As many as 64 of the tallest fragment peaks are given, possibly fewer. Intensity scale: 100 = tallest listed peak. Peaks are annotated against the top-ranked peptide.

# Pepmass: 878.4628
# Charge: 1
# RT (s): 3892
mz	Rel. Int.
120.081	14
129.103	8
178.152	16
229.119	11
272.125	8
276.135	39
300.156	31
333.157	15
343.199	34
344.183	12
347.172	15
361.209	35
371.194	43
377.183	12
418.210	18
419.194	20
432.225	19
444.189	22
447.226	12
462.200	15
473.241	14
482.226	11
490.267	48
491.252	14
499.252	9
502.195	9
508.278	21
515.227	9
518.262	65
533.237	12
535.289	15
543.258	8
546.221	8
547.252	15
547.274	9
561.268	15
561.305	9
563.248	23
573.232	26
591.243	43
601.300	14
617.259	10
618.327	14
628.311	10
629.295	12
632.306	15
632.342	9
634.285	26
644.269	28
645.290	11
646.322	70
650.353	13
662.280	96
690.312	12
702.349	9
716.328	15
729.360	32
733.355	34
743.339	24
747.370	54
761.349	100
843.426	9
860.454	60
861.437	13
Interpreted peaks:
* 361.209 = y3 +QTI
* 508.278 = y4 +F
* 650.353 = y6 +AA
* 229.119 = b2 +VE
* 300.156 = b3 +A
* 371.194 = b4 +A
* 518.262 = b5 +F
* 646.322 = b6 +Q
* 747.370 = b7 +T
* 343.199 = y3-18
* 490.267 = y4-18
* 491.252 = y4-17
* 561.305 = y5-18
* 632.342 = y6-18
* 628.311 = b6-18
* 629.295 = b6-17
* 729.360 = b7-18
* 618.327 = a6
* 860.454 = p-18
* 861.437 = p-17
* 272.125 = internal-EAA
* 347.172 = internal-AFQ
* 377.183 = internal-FQT
* 418.210 = internal-AAFQ
* 419.194 = internal-EAAF
* 120.081 = imm. F
Top candidate: VEAAFQTI, probability 99%
Modified residues: none
Mass error: +1.1 ppm
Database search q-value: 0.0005
Organism: Homo sapiens
Neutral mass: 877.456 Da

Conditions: Organism of origin: Homo sapiens. Recorded for this sample: strain: ECN90 beta-cell line; material: pancreatic beta cells; treatment: interferon-alpha; fraction: even HPLC fractions pool. No protease step here; the peptides were measured undigested. Acquisition was done on Q Exactive HF.